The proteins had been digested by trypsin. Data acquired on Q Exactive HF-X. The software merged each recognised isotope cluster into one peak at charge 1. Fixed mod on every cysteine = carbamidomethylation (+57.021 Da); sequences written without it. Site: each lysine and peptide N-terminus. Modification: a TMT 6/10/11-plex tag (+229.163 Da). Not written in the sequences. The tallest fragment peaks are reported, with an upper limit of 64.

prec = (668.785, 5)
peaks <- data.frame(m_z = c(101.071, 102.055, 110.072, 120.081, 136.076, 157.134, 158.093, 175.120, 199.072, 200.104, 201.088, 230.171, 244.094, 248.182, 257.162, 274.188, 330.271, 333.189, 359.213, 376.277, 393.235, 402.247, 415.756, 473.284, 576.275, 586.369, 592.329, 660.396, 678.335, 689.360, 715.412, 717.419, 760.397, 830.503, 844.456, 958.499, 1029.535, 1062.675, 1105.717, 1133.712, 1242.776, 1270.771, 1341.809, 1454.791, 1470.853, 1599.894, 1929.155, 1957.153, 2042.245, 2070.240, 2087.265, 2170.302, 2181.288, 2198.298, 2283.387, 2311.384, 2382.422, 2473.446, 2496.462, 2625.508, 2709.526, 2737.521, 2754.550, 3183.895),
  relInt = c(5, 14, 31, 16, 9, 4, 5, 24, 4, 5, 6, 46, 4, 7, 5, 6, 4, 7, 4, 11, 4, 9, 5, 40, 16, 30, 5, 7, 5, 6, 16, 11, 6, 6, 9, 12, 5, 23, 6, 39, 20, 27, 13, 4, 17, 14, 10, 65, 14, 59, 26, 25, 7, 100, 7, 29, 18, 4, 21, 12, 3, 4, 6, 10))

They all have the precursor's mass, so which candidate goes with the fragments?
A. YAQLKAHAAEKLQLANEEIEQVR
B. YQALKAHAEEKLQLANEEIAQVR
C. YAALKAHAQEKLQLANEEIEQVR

B; YQALKAHAEEKLQLANEEIAQVR.

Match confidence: 0.99
Marked peaks: 101.071 -> immonium Q, 102.055 -> immonium E, 110.072 -> immonium H, 136.076 -> immonium Y, 158.093 -> y1-NH3, 175.120 -> y1, 200.104 -> internal-QA, 201.088 -> internal-AE, 230.171 -> intact tag, 244.094 -> internal-NE, 257.162 -> y2-NH3, 274.188 -> y2, 393.235 -> b1, 402.247 -> y3, 473.284 -> y4, 586.369 -> y5, 592.329 -> b3, 715.412 -> y6, 844.456 -> y7, 958.499 -> y8, 1029.535 -> y9, 1062.675 -> b5, 1105.717 -> a6, 1133.712 -> b6, 1242.776 -> a7, 1270.771 -> b7, 1341.809 -> b8, 1470.853 -> b9, 1599.894 -> b10, 1929.155 -> a11, 1957.153 -> b11, 2042.245 -> a12, 2070.240 -> b12, 2170.302 -> a13, 2181.288 -> b13-NH3, 2198.298 -> b13, 2283.387 -> a14, 2311.384 -> b14, 2382.422 -> b15, 2496.462 -> b16, 2625.508 -> b17, 2737.521 -> b18-NH3, 2754.550 -> b18